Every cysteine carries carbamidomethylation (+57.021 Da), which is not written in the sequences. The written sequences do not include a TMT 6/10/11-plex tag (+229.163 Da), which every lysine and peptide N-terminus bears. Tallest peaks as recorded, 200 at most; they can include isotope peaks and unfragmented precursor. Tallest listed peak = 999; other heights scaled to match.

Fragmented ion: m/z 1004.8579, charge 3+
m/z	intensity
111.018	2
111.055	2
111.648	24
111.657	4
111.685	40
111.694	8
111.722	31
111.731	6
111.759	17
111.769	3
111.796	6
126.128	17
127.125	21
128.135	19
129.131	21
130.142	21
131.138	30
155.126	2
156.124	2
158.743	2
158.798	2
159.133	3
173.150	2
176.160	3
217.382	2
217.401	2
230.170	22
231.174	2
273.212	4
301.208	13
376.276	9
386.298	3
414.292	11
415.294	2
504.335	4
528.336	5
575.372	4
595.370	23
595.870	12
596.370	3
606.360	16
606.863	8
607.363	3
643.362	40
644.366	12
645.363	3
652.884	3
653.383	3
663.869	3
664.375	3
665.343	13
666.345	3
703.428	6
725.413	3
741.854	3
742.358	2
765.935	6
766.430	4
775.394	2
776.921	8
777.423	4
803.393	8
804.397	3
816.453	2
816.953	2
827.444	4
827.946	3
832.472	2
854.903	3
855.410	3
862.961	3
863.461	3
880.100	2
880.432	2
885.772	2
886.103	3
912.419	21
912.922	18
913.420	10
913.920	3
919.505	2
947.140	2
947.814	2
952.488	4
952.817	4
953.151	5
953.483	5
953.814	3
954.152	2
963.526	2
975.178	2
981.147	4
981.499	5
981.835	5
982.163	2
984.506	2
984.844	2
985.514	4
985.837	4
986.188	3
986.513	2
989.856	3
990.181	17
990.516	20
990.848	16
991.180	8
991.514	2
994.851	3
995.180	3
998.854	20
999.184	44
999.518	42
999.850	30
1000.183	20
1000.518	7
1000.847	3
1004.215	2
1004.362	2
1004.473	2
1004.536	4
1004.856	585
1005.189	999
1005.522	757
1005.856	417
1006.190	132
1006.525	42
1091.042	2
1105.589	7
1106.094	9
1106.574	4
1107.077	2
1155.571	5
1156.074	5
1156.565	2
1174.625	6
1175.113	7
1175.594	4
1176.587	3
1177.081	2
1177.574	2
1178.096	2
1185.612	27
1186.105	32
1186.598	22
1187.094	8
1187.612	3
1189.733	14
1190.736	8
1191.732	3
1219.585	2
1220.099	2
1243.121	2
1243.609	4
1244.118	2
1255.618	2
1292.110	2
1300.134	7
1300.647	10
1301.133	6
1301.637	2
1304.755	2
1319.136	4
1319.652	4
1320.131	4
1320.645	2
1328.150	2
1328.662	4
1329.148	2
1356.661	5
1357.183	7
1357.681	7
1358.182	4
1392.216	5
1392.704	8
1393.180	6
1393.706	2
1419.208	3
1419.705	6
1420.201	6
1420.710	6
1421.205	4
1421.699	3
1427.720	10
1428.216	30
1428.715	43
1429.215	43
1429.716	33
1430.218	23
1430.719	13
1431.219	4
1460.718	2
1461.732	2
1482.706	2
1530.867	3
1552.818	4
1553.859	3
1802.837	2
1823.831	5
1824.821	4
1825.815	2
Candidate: AINDCPTSSLATPEDKEQAQK with a sodium ion in place of a proton (+21.982 Da); the site is not settled
Match probability: 0.90
Observed mass: 3011.552 Da
Peak identities:
| m/z | ion |
|---|---|
| 126.128 | reporter |
| 127.125 | reporter |
| 128.135 | reporter |
| 129.131 | reporter |
| 130.142 | reporter |
| 131.138 | reporter |
| 230.170 | whole tag |
| 231.174 | whole tag 13C |
| 273.212 | a1 |
| 301.208 | b1 |
| 376.276 | y1 |
| 386.298 | a2 |
| 414.292 | b2 |
| 415.294 | b2 13C |
| 504.335 | y2 |
| 528.336 | b3 |
| 575.372 | y3 |
| 595.370 | y6 2+ |
| 595.870 | y6 2+ 13C |
| 596.370 | y6 2+ 13C2 |
| 643.362 | b4 |
| 644.366 | b4 13C |
| 645.363 | b4 13C2 |
| 652.884 | y7 2+ |
| 653.383 | y7 2+ 13C |
| 703.428 | y4 |
| 775.394 | a5 |
| 776.921 | y9 2+ |
| 777.423 | y9 2+ 13C |
| 803.393 | b5 |
| 804.397 | b5 13C |
| 827.444 | y10 2+ |
| 827.946 | y10 2+ 13C |
| 832.472 | y5 |
| 862.961 | y11 2+ |
| 863.461 | y11 2+ 13C |
| 919.505 | y12 2+ |
| 998.854 | precursor-H2O 3+ |
| 999.184 | precursor-NH3 3+ |
| 999.518 | precursor-NH3 3+ 13C |
| 999.850 | precursor-NH3 3+ 13C2 |
| 1000.183 | precursor-NH3 3+ 13C3 |
| 1004.856 | precursor 3+ |
| 1005.189 | precursor 3+ 13C |
| 1005.522 | precursor 3+ 13C2 |
| 1005.856 | precursor 3+ 13C3 |
| 1091.042 | b16 2+ |
| 1105.589 | y16 2+ |
| 1106.094 | y16 2+ 13C |
| 1155.571 | b17 2+ |
| 1156.074 | b17 2+ 13C |
| 1185.612 | y17 2+ |
| 1186.105 | y17 2+ 13C |
| 1186.598 | y17 2+ 13C2 |
| 1187.094 | y17 2+ 13C3 |
| 1189.733 | y6 |
| 1190.736 | y6 13C |
| 1191.732 | y6 13C2 |
| 1219.585 | b18 2+ |
| 1243.121 | y18 2+ |
| 1300.134 | y19 2+ |
| 1300.647 | y19 2+ 13C |
| 1304.755 | y7 |
| 1319.136 | b20 2+ |
| 1460.718 | b12 |
| 1461.732 | b12 13C |
| 1552.818 | y9 |
| 1823.831 | b15 |
| 1824.821 | b15 13C |
| 1825.815 | b15 13C2 |

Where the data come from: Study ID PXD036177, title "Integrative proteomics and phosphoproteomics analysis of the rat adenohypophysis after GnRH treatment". The sample was sourced from Rattus norvegicus. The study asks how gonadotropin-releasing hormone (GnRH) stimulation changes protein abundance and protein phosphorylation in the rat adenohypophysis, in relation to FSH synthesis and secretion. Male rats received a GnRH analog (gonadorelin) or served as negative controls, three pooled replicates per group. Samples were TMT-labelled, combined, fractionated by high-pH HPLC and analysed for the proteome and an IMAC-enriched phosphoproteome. Protein digestion was performed with trypsin. Note that the data were acquired on Q Exactive HF with HCD fragmentation.